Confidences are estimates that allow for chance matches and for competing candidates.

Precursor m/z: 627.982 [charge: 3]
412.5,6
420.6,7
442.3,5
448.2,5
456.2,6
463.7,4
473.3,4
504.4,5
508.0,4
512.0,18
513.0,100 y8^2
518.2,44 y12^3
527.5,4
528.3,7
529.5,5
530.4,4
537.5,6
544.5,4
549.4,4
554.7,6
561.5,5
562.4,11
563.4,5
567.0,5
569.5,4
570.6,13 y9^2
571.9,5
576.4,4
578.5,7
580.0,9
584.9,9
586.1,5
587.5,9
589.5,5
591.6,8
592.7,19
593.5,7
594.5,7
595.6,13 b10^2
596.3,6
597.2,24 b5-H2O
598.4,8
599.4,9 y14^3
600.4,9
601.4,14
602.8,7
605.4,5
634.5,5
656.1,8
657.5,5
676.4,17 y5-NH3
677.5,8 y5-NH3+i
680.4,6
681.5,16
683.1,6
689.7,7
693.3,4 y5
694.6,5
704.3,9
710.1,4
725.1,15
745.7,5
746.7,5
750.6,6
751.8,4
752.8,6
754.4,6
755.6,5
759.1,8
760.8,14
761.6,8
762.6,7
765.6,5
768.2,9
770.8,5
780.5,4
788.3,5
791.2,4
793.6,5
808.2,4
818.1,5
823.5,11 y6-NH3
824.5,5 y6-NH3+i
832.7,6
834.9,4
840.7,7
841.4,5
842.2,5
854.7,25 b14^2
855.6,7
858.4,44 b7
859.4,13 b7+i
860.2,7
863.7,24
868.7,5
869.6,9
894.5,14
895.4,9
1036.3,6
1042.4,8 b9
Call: SNEQRQDIAFAYQRR
P(correct): 99%
PTMs: none
Chemical formula: C79H124N28O26
Calculated monoisotopic mass: 1880.9242 Da
Cleavages seen: 7 of 14
Protein's organism: Bos taurus
Observed mass: 1880.924 Da
Residues whose order the peaks leave open: N2-E3, Q4-Q6, I8-A9, A11-R14

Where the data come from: In terms of species, the sample is from Bos taurus. Sample details: material: granulosa cells; setting: small antral follicles 3-6 mm; extract: SDS-PAGE 10 bands, in-gel trypsin digest. Digestion protease: trypsin. Spectra were acquired on LTQ Orbitrap Velos. Fragment masses are of low resolution, good to about 0.5 m/z.